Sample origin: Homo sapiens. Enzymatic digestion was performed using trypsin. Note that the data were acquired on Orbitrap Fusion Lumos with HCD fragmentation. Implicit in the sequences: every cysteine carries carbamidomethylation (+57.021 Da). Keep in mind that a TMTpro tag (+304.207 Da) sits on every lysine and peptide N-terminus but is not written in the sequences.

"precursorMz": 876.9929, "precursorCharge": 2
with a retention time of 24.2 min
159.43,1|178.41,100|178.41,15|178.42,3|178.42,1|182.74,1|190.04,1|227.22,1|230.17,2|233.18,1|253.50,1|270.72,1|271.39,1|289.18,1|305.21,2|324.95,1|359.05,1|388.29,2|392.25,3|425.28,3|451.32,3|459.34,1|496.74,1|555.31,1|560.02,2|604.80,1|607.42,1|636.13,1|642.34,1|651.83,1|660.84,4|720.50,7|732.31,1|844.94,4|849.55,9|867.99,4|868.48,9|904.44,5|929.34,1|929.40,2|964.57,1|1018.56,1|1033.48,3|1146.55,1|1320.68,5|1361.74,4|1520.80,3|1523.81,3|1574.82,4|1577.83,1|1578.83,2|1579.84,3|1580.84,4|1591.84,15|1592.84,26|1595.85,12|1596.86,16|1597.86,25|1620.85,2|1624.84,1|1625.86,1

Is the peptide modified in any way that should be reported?
No, nothing to report.

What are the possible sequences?
#1 SYSFDEIRK 99%

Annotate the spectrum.
305.21 [cleaved tag] | 392.25 [b1+] | 425.28 [y4++] | 451.32 [y1+] | 555.31 [b2+] | 607.42 [y2+] | 642.34 [b3+] | 651.83 [b8++] | 720.50 [y3+] | 849.55 [y4+] | 867.99 [precursor-H2O++] | 868.48 [precursor-NH3++] | 904.44 [b5+] | 964.57 [y5+] | 1033.48 [b6+] | 1146.55 [b7+] | 1361.74 [y8+]

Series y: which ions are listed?
y1, y2, y3, y4, y5 and y8.